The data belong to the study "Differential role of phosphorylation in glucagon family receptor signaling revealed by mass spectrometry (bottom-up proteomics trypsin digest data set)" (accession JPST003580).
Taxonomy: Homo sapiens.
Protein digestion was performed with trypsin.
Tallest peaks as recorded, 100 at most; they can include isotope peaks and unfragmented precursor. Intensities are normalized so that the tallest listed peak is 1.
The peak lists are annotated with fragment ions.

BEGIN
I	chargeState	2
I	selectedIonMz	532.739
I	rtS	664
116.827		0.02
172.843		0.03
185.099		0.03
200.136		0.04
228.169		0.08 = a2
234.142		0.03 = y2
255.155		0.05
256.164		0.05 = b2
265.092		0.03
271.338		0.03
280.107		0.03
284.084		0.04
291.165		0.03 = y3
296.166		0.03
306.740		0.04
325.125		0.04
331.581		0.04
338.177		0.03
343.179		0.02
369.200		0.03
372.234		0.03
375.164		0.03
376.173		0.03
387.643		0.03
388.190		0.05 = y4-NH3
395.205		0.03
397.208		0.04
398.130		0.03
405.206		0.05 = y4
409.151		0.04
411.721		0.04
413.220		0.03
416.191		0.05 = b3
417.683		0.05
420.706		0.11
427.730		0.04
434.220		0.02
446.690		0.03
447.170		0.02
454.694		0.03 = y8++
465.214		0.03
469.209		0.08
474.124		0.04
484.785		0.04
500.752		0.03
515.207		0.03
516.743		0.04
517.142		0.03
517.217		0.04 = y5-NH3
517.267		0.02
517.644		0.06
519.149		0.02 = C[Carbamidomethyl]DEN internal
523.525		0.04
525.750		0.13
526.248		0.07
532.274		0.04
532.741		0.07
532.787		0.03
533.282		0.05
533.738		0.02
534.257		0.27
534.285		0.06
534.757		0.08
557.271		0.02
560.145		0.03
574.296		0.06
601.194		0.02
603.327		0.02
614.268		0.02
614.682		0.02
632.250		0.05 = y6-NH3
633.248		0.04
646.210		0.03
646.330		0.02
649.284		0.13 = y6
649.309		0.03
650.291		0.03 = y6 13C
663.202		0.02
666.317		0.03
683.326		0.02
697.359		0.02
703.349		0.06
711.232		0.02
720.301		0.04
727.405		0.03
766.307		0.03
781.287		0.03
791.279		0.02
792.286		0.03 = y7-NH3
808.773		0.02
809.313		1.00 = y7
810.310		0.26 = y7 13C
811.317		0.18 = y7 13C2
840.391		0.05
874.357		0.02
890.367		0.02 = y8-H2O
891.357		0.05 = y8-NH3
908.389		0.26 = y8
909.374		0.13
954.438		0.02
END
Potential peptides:
#1 [Carbamidomethyl]-VVC[Carbamidomethyl]DENGSK, 80%